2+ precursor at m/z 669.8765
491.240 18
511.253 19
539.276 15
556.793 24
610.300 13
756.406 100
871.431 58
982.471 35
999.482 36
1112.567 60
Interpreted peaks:
y6 756.406
y7 +D 871.431
y8 +Q 999.482
y9 +L 1112.567
y9^2+ 556.793
y8-17 982.471
y8-18^2+ 491.240
PFHEV internal 610.300
Possible identities: {"LLLQDPFHEVK": "very likely"}
PTMs: none
Explained intensity: 91%
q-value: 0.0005

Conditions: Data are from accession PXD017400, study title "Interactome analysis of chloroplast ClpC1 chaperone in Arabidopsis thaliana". Species sampled: Arabidopsis thaliana. Sample details: material: rosette leaf, StrepTactin affinity eluate. Proteolytic enzyme: trypsin. Which instrument? Q Exactive.